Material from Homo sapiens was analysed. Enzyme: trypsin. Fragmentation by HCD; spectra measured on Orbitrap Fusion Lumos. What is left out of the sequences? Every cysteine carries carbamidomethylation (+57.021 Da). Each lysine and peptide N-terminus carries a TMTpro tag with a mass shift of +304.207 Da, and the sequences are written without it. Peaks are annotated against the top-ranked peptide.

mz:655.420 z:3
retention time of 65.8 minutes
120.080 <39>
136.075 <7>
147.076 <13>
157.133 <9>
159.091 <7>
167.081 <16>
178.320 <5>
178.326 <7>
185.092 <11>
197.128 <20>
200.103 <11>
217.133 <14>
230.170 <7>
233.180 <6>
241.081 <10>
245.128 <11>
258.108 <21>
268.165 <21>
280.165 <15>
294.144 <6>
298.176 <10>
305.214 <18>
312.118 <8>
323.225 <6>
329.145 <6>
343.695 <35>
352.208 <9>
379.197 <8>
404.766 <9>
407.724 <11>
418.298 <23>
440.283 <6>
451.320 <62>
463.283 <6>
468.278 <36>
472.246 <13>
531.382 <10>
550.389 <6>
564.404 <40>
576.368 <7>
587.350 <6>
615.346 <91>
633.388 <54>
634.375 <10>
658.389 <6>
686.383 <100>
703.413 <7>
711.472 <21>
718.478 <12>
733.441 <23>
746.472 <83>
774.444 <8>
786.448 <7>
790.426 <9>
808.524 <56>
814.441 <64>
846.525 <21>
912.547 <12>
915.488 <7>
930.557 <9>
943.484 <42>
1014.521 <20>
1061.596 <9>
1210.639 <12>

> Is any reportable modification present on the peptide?
No modifications to list.

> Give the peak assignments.
y1 = 451.320 | y2 = 564.404 | y3 = 711.472 | y4 = 808.524 | y4++ = 404.766 | b2 = 463.283 | b3 = 576.368 | b4 = 633.388 | b5 = 746.472 | b7 = 930.557 | b7-H2O = 912.547 | a5 = 718.478 | internal GIP = 268.165 | internal IPS-H2O = 280.165 | internal IPS = 298.176 | Imm-F = 120.080 | intact tag = 305.214

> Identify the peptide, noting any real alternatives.
SALGIPSLLPFLK
ID confidence: 0.99
Other contenders: nothing close

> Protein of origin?
Splicing factor 3B subunit 1 (SF3B1, O75533), residues 637 to 649.

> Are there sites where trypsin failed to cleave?
No missed cleavages.